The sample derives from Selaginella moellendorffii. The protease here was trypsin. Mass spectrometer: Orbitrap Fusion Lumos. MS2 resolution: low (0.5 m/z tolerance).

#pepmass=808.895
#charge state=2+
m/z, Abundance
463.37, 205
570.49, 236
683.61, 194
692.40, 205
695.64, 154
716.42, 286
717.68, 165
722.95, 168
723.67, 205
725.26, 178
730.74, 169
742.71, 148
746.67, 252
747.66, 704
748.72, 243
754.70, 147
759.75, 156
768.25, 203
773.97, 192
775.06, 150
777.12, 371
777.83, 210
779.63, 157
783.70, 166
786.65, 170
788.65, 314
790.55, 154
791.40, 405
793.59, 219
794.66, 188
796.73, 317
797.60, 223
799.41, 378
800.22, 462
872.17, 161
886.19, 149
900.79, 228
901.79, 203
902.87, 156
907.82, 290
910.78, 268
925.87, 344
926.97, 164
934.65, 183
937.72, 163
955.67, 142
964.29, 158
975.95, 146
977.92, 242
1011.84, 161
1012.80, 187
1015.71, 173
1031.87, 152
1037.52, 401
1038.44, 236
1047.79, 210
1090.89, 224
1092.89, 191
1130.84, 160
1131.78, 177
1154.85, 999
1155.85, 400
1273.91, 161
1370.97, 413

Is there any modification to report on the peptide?
Yes: oxidation on M2 and oxidation on M13.

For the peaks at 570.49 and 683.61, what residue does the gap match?
They sit 113.12 apart, and that matches leucine or isoleucine (L/I) (residue mass 113.08).

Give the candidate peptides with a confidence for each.
VM(+15.99)TDPFVGALTFM(+15.99)R, firm

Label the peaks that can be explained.
463.37  b_4
570.49  y_4
683.61  y_5
754.70  y_6
759.75  y_13++
788.65  b_7-H2O
793.59  y_7-H2O
800.22  p-H2O++
910.78  y_8
934.65  b_9
1047.79  b_10
1130.84  b_11-H2O
1154.85  y_10
1155.85  y_10 13C
1370.97  y_12